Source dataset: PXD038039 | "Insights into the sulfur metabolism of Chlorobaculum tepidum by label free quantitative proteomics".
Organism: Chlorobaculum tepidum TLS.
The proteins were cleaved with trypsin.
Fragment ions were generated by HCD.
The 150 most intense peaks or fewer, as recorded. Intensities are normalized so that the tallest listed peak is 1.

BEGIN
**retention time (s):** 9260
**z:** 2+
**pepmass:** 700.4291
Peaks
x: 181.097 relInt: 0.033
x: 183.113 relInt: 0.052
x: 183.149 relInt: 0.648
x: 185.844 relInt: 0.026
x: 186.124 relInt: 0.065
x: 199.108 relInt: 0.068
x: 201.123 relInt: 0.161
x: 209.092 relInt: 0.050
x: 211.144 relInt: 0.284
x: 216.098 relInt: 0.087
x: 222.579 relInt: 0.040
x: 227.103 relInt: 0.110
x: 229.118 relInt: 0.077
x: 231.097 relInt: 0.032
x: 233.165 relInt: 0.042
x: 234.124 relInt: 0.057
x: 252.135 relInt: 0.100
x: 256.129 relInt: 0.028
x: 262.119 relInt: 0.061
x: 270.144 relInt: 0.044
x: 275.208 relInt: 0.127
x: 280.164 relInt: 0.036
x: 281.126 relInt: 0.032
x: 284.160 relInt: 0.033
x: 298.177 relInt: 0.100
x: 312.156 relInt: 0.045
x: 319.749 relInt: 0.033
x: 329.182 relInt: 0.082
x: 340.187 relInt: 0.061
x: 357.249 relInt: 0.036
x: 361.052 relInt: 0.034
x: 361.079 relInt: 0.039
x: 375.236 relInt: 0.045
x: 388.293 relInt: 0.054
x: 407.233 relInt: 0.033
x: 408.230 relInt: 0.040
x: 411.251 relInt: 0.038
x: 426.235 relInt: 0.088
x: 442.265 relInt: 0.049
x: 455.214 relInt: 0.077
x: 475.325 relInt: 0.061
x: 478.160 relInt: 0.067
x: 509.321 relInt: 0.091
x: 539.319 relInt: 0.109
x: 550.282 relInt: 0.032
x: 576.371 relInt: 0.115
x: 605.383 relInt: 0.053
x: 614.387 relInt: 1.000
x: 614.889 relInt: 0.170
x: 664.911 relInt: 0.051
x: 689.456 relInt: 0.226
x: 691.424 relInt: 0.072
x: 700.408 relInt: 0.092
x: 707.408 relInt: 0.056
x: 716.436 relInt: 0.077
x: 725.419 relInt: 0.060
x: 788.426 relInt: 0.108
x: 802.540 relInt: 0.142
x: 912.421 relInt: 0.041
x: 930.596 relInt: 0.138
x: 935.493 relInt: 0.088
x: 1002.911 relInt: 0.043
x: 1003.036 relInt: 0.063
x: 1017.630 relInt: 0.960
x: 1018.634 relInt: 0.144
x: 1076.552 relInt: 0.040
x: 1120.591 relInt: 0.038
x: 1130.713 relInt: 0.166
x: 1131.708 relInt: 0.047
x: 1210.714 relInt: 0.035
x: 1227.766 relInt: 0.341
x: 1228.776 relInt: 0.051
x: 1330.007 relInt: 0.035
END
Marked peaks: y2 +KK (275.208), y3 +I (388.293), y4 +S (475.325), y5 +T (576.371), y6 +I (689.456), y7 +I (802.540), y8 +Q (930.596), y9 +S (1017.630), y9^2+ (509.321), y10 +I (1130.713), y11 +P (1227.766), y11^2+ (614.387), y12^2+ +T (664.911), b3 +ATP (270.144), y11-18^2+ (605.383), b3-18 (252.135), prec-18^2+ (691.424), int TP-18 (181.097), int IS-18 (183.113), int PI-28 (183.149), int TP (199.108), int IS (201.123), int PI (211.144), int SQ (216.098), int PIS-18 (280.164), int PIS (298.177), int ISQ (329.182), int PISQ (426.235), int ISQI (442.265), int PISQI (539.319), y11^2+ isotope (614.889), y9 isotope (1018.634), y10 isotope (1131.708), y11 isotope (1228.776)
Plausible peptides: {"ATPISQIITSIKK": "99%"}
Modifications: none
Molecular formula: C63H114N16O19
Error: -0.7 ppm
Cleavages seen: 11 of 12
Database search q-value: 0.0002
Organism: Chlorobaculum tepidum
Precursor neutral mass: 1398.844 Da
Specificity: one end was not made by the enzyme